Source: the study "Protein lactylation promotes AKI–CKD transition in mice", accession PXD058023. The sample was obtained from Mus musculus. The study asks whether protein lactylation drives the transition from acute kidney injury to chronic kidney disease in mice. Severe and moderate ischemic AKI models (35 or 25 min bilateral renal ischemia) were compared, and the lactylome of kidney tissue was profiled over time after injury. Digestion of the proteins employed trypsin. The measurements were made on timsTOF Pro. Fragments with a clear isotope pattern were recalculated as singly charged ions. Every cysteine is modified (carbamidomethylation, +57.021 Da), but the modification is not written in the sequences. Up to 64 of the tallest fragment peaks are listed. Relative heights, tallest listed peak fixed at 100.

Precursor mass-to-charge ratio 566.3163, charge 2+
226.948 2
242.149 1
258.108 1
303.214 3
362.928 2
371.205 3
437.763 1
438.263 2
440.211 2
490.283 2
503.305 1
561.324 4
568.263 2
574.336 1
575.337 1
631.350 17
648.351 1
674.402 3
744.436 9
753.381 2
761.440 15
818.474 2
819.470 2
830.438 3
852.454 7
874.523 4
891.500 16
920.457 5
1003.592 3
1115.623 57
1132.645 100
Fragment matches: y3 (490.283); y4 (561.324); y5 (674.402); y6 (761.440); y7 (874.523); y7 2+ (437.763); b2 (258.108); b4-H2O (440.211); b7-H2O (753.381)
Interpretation: EQISLAEK(+86.04)K
Confidence: 35%
Could also be: another sequence or form, probability 65%
Precursor neutral mass: 1130.618 Da